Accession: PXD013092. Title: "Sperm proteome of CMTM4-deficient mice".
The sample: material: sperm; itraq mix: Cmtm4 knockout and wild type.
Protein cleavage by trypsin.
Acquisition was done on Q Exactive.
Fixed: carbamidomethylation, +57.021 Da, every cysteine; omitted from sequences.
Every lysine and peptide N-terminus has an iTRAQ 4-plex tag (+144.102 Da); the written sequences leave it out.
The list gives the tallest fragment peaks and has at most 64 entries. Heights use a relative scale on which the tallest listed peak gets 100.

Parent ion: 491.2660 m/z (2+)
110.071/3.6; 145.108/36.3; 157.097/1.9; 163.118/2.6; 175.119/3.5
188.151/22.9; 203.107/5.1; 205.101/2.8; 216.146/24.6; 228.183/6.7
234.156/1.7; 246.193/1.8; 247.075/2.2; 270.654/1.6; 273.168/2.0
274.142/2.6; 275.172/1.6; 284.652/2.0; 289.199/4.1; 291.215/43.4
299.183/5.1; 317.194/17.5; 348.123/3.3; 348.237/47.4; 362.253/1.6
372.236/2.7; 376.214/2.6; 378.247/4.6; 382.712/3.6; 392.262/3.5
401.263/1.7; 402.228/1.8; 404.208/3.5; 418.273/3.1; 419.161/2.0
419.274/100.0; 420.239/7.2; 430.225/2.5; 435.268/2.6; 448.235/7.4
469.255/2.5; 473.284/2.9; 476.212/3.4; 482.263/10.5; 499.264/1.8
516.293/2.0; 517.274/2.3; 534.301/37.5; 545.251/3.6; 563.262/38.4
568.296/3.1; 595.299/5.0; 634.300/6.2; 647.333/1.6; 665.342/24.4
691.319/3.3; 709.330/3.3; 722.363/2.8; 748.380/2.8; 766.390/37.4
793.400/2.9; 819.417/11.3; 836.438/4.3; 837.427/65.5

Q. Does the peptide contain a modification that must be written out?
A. Nope.

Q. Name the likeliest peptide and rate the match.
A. ATMDAGK (0.99)

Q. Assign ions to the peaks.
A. 419.27 -> y3, 348.24 -> y2, 291.22 -> y1, 563.26 -> b4, 534.30 -> y4, 766.39 -> y6, 145.11 -> intact tag, 216.15 -> b1, 665.34 -> y5, 188.15 -> a1, 317.19 -> b2, 482.26 -> parent-H2O++, 448.24 -> b3, 420.24 -> a3, 634.30 -> b5, 299.18 -> b2-H2O, 289.20 -> a2, 545.25 -> b4-H2O, 348.12 -> TMD internal, 691.32 -> b6, 748.38 -> y6-H2O, 430.23 -> b3-H2O, 517.27 -> y4-NH3, 247.08 -> MD internal, 419.16 -> TMDA internal, 516.29 -> y4-H2O, 401.26 -> y3-H2O, 647.33 -> y5-H2O